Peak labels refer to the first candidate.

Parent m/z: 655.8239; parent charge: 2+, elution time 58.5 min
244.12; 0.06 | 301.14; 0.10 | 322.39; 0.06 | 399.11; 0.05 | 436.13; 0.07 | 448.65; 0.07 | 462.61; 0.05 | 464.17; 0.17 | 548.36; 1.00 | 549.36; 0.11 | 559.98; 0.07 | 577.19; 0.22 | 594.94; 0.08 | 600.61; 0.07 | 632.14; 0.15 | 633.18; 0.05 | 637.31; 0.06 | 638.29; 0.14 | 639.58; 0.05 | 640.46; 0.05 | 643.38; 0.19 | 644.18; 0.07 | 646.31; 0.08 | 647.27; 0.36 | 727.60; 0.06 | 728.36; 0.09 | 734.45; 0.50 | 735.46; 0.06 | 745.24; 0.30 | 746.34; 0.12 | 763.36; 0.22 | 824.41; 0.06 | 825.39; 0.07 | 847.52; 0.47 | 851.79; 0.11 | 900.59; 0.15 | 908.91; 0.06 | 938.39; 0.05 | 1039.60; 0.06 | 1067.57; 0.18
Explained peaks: 322.39: y2 +FR; 548.36: y4 +PE; 734.45: y6 +SV; 847.52: y7 +L; 1067.57: y9 +GY; 244.12: b2 +NE; 301.14: b3 +G; 464.17: b4 +Y; 577.19: b5 +L; 763.36: b7 +SV; 646.31: b6-H2O; 436.13: a4; 549.36: y4 M+1
Suggested sequence: NEGYLSVPEFR
Assignment confidence: 99%
Chemical formula: C59H87N15O19; Mass error: +2.3 ppm; Cleavages seen: 6 of 10; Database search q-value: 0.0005; Order not fixed by the main ion series: N1-E2, S6-V7, P8-E9, F10-R11

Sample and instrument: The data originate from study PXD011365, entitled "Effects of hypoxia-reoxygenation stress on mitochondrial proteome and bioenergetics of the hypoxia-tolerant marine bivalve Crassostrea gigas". The sample under study is from Magallana gigas. The sample: material: gill mitochondria. The sample was digested using trypsin. The method of fragmentation was CID. Fragments were measured at unit resolution, so match them within 0.5 m/z.